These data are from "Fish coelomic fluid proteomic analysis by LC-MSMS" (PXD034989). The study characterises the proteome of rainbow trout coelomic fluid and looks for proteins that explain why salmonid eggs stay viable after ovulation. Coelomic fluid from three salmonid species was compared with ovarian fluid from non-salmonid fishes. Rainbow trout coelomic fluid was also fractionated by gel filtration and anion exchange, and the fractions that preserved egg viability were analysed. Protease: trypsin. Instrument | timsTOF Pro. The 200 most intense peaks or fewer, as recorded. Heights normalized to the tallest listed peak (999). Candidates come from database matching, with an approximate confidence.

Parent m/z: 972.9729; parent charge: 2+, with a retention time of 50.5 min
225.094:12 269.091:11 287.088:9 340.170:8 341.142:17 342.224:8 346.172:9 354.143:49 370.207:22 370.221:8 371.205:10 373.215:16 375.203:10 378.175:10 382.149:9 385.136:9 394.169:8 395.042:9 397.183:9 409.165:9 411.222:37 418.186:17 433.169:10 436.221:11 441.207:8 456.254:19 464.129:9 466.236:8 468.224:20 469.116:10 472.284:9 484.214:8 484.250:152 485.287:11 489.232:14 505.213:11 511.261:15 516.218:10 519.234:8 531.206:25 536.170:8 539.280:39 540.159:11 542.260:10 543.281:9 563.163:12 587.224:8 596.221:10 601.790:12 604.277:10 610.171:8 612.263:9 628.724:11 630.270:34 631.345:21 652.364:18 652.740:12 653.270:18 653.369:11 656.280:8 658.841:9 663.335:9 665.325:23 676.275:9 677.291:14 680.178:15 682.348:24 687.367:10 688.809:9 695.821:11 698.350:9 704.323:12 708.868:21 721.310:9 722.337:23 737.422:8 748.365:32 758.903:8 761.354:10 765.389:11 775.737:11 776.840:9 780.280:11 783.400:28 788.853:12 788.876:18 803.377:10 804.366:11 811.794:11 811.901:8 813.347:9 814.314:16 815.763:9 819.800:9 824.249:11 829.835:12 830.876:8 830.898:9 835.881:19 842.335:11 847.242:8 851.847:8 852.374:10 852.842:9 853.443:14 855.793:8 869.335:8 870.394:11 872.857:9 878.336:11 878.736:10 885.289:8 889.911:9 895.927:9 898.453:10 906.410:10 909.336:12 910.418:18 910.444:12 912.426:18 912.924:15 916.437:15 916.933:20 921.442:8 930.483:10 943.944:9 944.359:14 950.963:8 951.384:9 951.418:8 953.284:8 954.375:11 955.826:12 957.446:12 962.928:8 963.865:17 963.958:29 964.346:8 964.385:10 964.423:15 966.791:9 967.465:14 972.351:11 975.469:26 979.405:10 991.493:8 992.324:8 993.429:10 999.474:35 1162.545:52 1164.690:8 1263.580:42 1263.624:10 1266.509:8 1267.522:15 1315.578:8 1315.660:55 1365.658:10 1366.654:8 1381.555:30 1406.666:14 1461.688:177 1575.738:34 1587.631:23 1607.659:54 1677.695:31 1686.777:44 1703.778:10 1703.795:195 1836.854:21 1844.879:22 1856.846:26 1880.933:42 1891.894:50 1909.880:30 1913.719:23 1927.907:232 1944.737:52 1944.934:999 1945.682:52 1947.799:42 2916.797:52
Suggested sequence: LQQNPTTYM[Oxidation]EALQTYK
Probability: 99%
Theoretical neutral mass: 1943.9299 Da
Error: +0.7 ppm
Matched intensity: 46%
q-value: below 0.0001
Neutral mass: 1943.931 Da
Fragment matches: 370.207 b3, 411.222 y3, 441.207 internal QNPT, 456.254 a4, 466.236 b4-H2O, 484.250 b4, 539.280 y4, 652.364 y5, 653.369 y5 iso1, 665.325 b6-NH3, 682.348 b6, 722.337 y12-H2O++, 765.389 b7-H2O, 783.400 b7, 916.437 y15++, 916.933 y15++ iso1, 963.958 precursor-H2O++, 999.474 y8, 1162.545 y9, 1263.580 y10, 1406.666 b12, 1461.688 y12, 1575.738 y13, 1686.777 y14-NH3, 1703.795 y14, 1944.934 precursor